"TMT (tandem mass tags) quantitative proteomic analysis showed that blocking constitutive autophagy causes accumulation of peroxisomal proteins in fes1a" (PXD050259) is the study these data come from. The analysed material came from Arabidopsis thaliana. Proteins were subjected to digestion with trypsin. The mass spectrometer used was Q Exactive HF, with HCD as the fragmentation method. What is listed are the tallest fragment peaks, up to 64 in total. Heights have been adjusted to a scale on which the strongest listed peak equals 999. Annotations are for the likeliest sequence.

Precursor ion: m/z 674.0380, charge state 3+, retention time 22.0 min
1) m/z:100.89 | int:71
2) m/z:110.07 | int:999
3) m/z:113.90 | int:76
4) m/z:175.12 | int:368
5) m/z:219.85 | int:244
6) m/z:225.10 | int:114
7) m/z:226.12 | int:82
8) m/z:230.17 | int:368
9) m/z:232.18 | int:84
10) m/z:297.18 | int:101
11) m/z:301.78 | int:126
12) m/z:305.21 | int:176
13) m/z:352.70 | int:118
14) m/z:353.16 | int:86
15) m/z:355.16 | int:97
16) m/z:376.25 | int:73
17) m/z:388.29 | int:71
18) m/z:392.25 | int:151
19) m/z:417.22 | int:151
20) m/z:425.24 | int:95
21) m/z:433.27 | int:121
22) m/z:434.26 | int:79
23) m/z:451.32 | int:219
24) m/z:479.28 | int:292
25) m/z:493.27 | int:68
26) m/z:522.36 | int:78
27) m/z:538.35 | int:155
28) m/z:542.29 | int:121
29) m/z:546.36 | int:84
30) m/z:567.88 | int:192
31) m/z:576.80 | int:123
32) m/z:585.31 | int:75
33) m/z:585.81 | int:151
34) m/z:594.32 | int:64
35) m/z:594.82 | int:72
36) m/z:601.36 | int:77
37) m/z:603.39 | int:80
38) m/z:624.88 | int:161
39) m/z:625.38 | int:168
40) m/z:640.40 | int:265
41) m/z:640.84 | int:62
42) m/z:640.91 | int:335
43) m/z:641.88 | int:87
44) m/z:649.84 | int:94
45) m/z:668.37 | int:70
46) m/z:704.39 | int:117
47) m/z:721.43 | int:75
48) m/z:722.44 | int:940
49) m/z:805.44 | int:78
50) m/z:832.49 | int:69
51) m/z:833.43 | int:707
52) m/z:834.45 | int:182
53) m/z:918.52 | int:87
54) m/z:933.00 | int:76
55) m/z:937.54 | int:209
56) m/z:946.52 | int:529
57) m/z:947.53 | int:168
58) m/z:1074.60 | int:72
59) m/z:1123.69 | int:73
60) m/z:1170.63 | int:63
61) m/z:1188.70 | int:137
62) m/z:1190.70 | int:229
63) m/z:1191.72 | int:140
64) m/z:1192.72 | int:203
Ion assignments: 451.32 (y1), 538.35 (y2), 625.38 (y3), 722.44 (y4), 937.54 (y6), 1074.60 (y7), 392.25 (b1), 479.28 (b2), 704.39 (b4), 833.43 (b5), 946.52 (b6), 542.29 (b7(2+)), 1170.63 (b8), 585.81 (b8(2+)), 649.84 (b9(2+)), 832.49 (y5-H2O), 576.80 (b8-H2O(2+)), 640.84 (b9-H2O(2+)), 918.52 (a6), 668.37 (precursor-NH3(3+)), 225.10 (int HS), 226.12 (int PQ), 353.16 (int HSQ), 355.16 (int PQE), 110.07 (imm H), 305.21 (whole tag)
Top hit: (+304.21)-SSPQEIHSQPSSK(+304.21), 99%
Molecular formula: C74[13C]14H144N20[15N]4O29